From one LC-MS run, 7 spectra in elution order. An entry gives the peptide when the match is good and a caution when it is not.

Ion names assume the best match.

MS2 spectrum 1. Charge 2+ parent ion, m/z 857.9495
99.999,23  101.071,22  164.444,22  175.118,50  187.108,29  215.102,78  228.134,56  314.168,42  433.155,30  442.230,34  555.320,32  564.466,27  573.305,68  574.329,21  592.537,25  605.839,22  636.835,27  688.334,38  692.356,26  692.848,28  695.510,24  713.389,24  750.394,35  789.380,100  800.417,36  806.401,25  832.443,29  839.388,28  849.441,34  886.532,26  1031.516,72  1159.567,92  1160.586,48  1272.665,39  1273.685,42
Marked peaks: y1 175.12, y5 573.31, y6 688.33, y7 789.38, y8 1031.52, y9 1159.57, y10 1272.67, y10++ 636.84, y12++ 750.39, b2 215.10, b3 314.17, b4 442.23, b5 555.32, y11-NH3++ 692.36, a2 187.11, int VQ 228.13, Q immonium 101.07
Top hit: DVVQLQK[GG]TDGQNVR isolated at M+1, very strong
PTMs: a diglycine remnant of ubiquitin on K7; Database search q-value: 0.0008

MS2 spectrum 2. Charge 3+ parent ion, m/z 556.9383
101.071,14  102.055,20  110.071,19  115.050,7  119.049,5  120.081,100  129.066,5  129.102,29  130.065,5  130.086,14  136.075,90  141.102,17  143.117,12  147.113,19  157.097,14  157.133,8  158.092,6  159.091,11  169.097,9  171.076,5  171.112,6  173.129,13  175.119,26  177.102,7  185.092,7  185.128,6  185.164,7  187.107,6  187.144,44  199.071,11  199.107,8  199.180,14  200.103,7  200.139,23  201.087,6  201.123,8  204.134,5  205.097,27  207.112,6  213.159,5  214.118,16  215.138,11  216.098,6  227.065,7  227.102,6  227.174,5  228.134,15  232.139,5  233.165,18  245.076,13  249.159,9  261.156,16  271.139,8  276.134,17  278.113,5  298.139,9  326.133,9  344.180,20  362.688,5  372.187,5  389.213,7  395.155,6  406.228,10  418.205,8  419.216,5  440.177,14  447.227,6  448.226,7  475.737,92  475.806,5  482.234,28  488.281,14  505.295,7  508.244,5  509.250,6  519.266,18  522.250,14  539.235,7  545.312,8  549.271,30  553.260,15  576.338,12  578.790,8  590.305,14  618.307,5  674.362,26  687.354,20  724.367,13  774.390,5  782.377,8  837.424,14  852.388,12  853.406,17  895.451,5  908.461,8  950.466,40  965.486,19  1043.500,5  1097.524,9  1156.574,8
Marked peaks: y1 175.12, y4 482.23, y5 724.37, y5++ 362.69, y6 853.41, y7 950.47, y7++ 475.74, y8 1097.52, y8++ 549.27, b2 245.08, y1-NH3 158.09, y6-H2O++ 418.21, b2-H2O 227.07, b3-H2O 326.13, b4-H2O 440.18, b5-H2O 553.26, a1 102.06, F immonium 120.08, Y immonium 136.08
Top hit: EDVNIFPEK[GG]GSYR isolated at M+1, very strong
PTMs: a diglycine remnant of ubiquitin on K9; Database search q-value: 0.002

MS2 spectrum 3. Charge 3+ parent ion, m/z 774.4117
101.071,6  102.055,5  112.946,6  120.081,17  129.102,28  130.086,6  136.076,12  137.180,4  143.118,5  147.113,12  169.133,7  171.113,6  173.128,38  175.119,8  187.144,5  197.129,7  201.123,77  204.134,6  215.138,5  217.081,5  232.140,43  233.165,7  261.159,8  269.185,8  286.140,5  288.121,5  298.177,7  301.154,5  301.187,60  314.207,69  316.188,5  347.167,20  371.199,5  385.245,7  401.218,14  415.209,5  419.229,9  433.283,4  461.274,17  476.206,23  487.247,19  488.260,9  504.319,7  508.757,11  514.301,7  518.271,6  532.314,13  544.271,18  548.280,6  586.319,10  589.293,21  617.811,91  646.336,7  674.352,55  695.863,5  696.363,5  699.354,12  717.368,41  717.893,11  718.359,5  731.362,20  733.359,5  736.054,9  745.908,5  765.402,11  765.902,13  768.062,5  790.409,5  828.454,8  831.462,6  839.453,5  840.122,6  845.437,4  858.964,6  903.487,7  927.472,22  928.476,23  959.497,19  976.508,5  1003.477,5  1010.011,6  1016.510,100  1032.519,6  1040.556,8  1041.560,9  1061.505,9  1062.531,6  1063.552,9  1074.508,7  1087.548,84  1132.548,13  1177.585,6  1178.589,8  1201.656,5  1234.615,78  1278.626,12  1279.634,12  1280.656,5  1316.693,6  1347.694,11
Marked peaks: no assignments
Top hit: no confident match

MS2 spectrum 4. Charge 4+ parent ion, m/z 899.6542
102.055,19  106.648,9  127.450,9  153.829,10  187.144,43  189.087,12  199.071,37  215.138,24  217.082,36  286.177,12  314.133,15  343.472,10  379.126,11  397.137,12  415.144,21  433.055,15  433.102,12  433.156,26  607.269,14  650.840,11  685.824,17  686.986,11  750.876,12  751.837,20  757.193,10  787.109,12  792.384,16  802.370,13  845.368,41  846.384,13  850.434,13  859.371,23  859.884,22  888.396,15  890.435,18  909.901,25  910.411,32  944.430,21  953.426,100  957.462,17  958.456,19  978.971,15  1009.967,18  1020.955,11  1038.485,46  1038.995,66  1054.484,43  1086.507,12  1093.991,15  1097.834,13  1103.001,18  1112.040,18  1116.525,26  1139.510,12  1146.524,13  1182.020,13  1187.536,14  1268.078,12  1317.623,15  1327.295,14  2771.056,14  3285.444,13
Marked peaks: y5 607.27, y7 845.37, y8 958.46, y10 1116.53, y14++ 751.84, y15++ 802.37, y16++ 859.37, y17++ 909.90, y18++ 953.43, y19++ 1009.97, y20++ 1038.49, y21++ 1103.00, y23++ 1182.02, y25++ 1268.08, y30+++ 1054.48, b2 217.08, b4 433.16, b17++ 888.40, b22++ 1139.51, y18-H2O++ 944.43, y21-H2O++ 1093.99, b2-H2O 199.07, b4-H2O 415.14, a1 102.06, a2 189.09, int IT-CO 187.14, int IT 215.14, int AIT 286.18, int SEP 314.13, y20++ isotope 1039.00
Top hit: ESSEPSEAK[GG]TASAEGLSTNTGEEASAITHDETSR isolated at M+2, very strong
PTMs: a diglycine remnant of ubiquitin on K9; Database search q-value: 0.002

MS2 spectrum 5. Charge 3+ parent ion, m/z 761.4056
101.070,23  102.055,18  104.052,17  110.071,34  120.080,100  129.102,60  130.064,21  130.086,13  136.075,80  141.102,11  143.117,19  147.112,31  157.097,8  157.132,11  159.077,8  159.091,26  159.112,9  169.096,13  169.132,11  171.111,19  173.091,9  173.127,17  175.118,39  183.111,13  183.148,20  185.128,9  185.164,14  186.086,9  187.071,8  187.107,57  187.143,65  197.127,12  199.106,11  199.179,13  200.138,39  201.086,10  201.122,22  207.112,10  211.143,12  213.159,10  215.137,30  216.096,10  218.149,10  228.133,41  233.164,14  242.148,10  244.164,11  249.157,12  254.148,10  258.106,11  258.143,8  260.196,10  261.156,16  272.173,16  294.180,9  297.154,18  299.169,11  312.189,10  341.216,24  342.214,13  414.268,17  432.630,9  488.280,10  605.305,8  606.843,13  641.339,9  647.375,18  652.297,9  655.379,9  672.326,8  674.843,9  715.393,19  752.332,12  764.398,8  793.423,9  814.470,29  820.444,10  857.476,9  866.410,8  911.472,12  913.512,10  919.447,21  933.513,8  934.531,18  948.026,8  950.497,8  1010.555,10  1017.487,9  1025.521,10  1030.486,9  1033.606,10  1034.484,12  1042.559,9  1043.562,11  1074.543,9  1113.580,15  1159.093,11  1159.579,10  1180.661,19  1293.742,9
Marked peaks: y1 147.11, y2 218.15, y3++ 159.11, y4 414.27, y7 715.39, y8 814.47, y10 1042.56, y12++ 606.84, y17++ 948.03, b2 258.11, y1-H2O 129.10, y1-NH3 130.09, y2-H2O 200.14, y2-NH3 201.12, a1 101.07, E immonium 102.06, y10 isotope 1043.56
Top hit: QEEPITEK[GG]VAEVVETAPVAK isolated at M+1, strong
PTMs: a diglycine remnant of ubiquitin on K8; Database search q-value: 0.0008

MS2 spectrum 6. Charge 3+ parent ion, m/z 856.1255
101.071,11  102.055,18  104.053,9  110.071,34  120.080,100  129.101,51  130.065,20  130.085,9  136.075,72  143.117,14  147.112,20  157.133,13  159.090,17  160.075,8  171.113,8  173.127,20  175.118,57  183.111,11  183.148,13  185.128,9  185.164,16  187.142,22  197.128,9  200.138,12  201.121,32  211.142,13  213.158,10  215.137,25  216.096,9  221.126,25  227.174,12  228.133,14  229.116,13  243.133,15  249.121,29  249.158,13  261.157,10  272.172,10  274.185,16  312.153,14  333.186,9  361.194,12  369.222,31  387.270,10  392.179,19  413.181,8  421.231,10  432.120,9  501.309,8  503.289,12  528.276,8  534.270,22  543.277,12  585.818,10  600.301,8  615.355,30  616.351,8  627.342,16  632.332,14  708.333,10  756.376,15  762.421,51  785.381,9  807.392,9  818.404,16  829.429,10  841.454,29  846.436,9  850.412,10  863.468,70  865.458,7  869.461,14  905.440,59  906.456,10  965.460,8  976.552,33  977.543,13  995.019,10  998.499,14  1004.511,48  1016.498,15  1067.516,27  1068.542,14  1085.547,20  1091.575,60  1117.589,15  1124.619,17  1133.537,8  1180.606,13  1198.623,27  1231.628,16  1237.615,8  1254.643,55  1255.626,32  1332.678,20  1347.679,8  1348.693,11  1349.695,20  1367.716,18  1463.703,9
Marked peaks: y1 175.12, y2 274.19, y3 387.27, y4 501.31, y5 615.36, y6 762.42, y7 863.47, y8 976.55, y9 1091.58, y10 1254.64, y11 1367.72, b4 528.28, b5 627.34, b6 756.38, b7 869.46, b8 998.50, b9 1085.55, b9++ 543.28, b10 1198.62, y7-NH3 846.44, y10-NH3 1237.62, y11-H2O 1349.70, b9-H2O 1067.52, b9-H2O++ 534.27, b10-H2O 1180.61, a2 129.10, int SI-CO 173.13, int SI-H2O 183.11, int IV-CO 185.16, int LT-CO 187.14, int LT-H2O 197.13, int NI-CO 200.14, int SI 201.12, int IV 213.16, int LT 215.14, int TF-CO 221.13, int IL 227.17, int NI 228.13, int EV 229.12, int EL 243.13, int TF 249.12, int LYD 392.18, E immonium 102.06, F immonium 120.08, Y immonium 136.08
Top hit: VGK[GG]EVELESILYDLTFNNIVR isolated at M+1, very strong
PTMs: a diglycine remnant of ubiquitin on K3; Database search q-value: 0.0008

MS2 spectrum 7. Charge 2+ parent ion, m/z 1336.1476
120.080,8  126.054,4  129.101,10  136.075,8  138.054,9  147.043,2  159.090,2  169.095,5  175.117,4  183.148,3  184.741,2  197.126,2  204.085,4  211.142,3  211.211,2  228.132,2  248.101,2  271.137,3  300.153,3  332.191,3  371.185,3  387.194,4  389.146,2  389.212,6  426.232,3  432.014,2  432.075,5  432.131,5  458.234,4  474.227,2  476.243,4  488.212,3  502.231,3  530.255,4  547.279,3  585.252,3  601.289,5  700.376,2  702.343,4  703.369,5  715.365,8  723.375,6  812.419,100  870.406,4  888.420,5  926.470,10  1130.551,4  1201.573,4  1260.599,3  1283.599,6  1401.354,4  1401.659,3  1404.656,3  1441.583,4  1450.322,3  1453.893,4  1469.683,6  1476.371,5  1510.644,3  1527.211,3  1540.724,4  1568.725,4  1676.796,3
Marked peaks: y2 332.19, y3 389.21, y4 476.24, y5 547.28, y7 715.37, y8 812.42, y9 926.47, y12 1283.60, y13 1469.68, y14 1540.72, b3 300.15, b4 371.19, b5 502.23, b7 702.34, b8 888.42, b10 1130.55, b11 1201.57, y4-H2O 458.23, y5-NH3 530.26, y6-NH3 601.29, b8-H2O 870.41, int PA 169.10, int LN 228.13, int SGK[GG] 387.19, int ADAM 389.15, W immonium 159.09
Top hit: LADAMVTWIEAWDELNPPAASGK[GG]A isolated at M+1, very strong
PTMs: a diglycine remnant of ubiquitin on K23; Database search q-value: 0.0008

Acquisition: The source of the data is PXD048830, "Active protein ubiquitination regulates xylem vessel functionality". Species sampled: Arabidopsis thaliana. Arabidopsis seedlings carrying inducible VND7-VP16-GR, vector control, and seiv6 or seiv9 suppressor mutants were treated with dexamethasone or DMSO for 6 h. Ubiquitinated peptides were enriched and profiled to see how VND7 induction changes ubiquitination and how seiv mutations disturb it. Sample details: material: seedling; treatment: dexamethasone (DEX); dose: 10 uM; time: 6 h; medium: Murashige and Skoog medium; extract: ubiquitin remnant (K-ε-GG) peptide immunoprecipitation. enzyme=trypsin. The instrument was Q Exactive Plus, and the fragmentation method was HCD.